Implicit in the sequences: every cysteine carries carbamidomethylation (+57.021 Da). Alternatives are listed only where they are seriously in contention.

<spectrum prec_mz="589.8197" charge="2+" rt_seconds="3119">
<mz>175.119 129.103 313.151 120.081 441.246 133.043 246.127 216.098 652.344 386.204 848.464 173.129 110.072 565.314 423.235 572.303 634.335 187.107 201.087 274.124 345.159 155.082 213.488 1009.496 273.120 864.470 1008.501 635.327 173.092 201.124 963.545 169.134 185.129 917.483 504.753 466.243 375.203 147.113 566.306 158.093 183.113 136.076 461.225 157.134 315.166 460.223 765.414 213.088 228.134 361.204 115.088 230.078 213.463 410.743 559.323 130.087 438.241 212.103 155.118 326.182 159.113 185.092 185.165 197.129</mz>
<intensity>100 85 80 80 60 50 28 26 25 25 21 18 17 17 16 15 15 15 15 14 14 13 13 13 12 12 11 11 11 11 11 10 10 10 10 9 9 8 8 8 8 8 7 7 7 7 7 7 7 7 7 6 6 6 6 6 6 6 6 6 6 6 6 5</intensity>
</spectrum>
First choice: SQVVVAAWYR (confidence 90%)
PTMs: none | Molecular formula: C55H83N15O14 | Mass error: +0.4 ppm | Cleavages seen: 4 of 9 | Neutral mass: 1177.625 Da
Fragment ions: Y immonium = 136.076, y_1-17 = 158.093, y_1 = 175.119, b_2 = 216.098, b_3 = 315.166, y_6 = 765.414, y_7 = 864.470, y_8 = 963.545

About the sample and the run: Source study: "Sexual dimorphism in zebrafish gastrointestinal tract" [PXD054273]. The sample was taken from Danio rerio. For digestion, trypsin was used. The fragmentation method was HCD, and the measurements were made on Q Exactive HF.